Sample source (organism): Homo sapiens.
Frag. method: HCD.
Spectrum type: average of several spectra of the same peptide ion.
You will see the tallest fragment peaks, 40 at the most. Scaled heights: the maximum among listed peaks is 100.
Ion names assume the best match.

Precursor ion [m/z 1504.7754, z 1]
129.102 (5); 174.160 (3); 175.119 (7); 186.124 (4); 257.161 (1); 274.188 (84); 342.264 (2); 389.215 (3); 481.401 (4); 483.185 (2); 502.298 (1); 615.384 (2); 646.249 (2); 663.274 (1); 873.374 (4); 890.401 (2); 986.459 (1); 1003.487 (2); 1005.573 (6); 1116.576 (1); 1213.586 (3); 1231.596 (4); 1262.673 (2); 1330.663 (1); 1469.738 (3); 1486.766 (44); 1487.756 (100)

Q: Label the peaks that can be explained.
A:
175.12 y1 +R
274.19 y2 +V
389.22 y3 +D
502.30 y4 +L
615.38 y5 +L
1005.57 y8 +YQV
1262.67 y10 +QE
663.27 b5
890.40 b7 +QV
1003.49 b8 +L
1116.58 b9 +L
1231.60 b10 +D
1330.66 b11 +V
873.37 b7-NH3
986.46 b8-NH3
1213.59 b10-H2O
1486.77 p-H2O
1487.76 p-NH3

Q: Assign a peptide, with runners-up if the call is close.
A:
1. QNQEYQVLLDVR (confidence 99%)